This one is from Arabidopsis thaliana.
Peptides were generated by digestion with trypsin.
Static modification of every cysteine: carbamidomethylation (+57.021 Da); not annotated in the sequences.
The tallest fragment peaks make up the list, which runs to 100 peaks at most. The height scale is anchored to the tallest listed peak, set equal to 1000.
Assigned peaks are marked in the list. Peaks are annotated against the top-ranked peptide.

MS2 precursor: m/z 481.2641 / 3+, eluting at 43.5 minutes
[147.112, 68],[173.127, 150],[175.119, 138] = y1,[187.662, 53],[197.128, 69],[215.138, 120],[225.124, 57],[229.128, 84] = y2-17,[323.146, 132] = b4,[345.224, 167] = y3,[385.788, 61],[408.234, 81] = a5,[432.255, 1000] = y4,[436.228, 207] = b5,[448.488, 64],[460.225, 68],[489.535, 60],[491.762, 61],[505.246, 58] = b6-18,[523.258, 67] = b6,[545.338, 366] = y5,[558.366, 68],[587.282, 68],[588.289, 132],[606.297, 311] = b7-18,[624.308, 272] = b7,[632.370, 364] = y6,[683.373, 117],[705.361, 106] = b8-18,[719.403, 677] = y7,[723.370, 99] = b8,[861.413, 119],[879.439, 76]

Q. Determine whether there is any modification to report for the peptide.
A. No, nothing to report.

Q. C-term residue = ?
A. That is arginine (R).

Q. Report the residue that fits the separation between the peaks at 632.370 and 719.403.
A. Observed 87.033, residue mass 87.032, matched to serine (S).

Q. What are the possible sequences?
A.
  GAHGISTVSSLSVAR: 99%

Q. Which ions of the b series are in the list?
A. b4, b5, b6, b7 and b8.

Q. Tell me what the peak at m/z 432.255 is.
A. The m/z 432.255 peak is y4, meaning the last 4 residues (SVAR), charge 1+.

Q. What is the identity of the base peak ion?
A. It is y4 at m/z 432.255: the last 4 residues (SVAR), charge 1+.

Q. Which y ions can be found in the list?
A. y1, y3, y4, y5, y6 and y7.